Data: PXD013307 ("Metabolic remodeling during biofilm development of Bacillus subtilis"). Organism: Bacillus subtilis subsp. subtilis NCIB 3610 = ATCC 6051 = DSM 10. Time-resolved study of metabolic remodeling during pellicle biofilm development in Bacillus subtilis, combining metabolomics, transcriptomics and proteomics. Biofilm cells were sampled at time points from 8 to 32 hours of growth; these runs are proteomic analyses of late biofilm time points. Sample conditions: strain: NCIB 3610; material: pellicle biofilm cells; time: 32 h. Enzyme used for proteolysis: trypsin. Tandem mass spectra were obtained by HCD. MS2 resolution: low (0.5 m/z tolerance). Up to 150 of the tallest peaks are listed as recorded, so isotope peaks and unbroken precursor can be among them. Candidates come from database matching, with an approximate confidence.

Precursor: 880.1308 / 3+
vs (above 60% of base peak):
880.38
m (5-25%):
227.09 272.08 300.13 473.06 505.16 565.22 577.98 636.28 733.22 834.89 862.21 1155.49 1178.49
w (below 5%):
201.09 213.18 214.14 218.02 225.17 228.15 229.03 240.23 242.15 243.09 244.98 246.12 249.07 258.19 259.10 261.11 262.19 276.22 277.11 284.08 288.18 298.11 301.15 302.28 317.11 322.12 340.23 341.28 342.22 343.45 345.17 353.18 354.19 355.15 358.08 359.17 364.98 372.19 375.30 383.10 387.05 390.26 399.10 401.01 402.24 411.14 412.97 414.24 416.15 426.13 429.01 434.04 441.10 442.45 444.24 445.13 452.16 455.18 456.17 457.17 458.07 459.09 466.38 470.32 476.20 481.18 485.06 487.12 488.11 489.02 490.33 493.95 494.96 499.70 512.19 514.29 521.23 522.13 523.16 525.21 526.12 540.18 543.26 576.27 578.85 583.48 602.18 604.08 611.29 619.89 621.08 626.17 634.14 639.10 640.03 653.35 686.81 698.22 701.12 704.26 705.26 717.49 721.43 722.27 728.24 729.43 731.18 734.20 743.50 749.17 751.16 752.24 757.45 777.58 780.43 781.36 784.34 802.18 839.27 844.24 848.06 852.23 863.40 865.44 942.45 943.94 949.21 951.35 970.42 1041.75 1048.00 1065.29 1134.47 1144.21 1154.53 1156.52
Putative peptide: LGEEQNADILIATDPDADRLGIAVK picked at isotope +1
Posterior probability: 0.80
Lower-ranked matches: none found
Peak identities:
ion	m/z
y3	317.11
y5	487.12
y9	942.45
y11	1154.53
y14²⁺	721.43
b3	300.13
b9	970.42
b4-H2O	411.14
a3	272.08